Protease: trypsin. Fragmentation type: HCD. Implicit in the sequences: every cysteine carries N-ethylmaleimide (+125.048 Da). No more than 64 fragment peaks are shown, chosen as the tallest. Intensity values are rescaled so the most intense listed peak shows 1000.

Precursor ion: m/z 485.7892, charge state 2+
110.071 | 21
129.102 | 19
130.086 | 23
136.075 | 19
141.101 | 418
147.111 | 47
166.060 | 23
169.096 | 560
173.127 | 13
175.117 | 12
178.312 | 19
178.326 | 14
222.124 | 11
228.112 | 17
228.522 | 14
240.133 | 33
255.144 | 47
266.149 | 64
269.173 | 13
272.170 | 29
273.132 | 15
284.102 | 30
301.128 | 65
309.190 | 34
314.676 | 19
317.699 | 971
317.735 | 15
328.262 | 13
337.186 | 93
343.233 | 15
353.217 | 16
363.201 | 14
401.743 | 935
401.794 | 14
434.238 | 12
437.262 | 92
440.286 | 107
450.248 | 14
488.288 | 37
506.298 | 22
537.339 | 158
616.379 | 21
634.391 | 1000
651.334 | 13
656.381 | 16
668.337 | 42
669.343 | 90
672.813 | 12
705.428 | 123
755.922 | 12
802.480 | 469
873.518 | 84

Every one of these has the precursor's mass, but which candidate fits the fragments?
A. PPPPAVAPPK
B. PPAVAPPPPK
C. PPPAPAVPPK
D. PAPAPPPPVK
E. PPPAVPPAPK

Choose D, PAPAPPPPVK.

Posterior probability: 99%
Peak assignments: 147.111 [y(1)], 343.233 [y(3)], 440.286 [y(4)], 537.339 [y(5)], 269.173 [y(5)^2], 634.391 [y(6)], 317.699 [y(6)^2], 705.428 [y(7)], 353.217 [y(7)^2], 802.480 [y(8)], 401.743 [y(8)^2], 873.518 [y(9)], 437.262 [y(9)^2], 169.096 [b(2)], 266.149 [b(3)], 337.186 [b(4)], 434.238 [b(5)], 129.102 [y(1)-H2O], 130.086 [y(1)-NH3], 141.101 [a(2)], 309.190 [a(4)], 240.133 [APA internal], 363.201 [PAPP internal], 488.288 [PPPPV internal]